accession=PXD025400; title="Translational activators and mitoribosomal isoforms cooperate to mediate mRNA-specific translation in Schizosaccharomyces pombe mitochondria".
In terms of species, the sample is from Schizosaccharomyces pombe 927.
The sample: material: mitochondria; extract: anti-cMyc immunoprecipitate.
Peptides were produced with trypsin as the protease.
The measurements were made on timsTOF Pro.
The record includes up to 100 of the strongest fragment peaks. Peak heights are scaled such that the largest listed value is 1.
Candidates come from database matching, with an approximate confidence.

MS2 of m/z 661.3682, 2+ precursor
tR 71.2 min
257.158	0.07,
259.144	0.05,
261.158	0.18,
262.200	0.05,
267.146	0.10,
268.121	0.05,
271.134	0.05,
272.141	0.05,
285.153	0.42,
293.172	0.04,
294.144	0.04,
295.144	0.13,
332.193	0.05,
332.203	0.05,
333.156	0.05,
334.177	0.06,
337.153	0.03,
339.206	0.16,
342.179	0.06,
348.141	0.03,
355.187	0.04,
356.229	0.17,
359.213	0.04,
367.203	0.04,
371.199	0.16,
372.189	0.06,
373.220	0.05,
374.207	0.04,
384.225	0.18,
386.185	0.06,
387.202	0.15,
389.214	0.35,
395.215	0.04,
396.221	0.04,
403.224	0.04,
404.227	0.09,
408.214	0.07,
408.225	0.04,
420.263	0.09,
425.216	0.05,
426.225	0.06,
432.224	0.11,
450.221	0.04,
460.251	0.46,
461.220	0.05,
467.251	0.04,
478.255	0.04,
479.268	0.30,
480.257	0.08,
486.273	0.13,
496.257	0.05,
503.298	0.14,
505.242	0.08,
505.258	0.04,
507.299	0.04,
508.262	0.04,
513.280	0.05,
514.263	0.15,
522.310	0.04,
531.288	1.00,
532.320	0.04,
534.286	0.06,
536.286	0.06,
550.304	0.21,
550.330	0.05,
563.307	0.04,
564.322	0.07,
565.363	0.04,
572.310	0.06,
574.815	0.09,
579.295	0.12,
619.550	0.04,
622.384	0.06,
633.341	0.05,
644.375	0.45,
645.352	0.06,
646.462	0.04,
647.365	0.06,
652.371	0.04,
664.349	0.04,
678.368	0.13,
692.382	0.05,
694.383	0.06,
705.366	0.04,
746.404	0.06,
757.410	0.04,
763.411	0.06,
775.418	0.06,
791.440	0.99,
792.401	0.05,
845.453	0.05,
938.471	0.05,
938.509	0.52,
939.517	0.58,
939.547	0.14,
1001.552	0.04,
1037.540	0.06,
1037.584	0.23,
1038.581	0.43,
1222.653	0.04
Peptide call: VGQVFFLAAQNK (almost certain, 99%)
Calculated monoisotopic mass: 1320.7190 Da | Mass error: +2.1 ppm | Intensity explained: 60% | Bond coverage: 9 of 11 | Protein's organism: Schizosaccharomyces pombe | Order taken from the database: G2-Q3, N11-K12
Peak identities: a3 = 257.158, y2 = 261.158, b3-H2O = 267.146, b3 = 285.153, internal-FF = 295.144, a4 = 356.229, b4-NH3 = 367.203, y3-NH3 = 372.189, b4 = 384.225, y3 = 389.214, y7++ = 396.221, internal-FFL = 408.225, internal-GQVF = 432.224, y4 = 460.251, internal-FFLA = 479.268, a5 = 503.298, internal-VFFL = 507.299, b5-H2O = 513.280, b5-NH3 = 514.263, b5 = 531.288, y10-NH3++ = 574.815, y6 = 644.375, precursor-H2O++ = 652.371, b6 = 678.368, b7 = 791.440, b8-NH3 = 845.453, y8 = 938.509, y8 iso1 = 939.517, y9 = 1037.584, y11 = 1222.653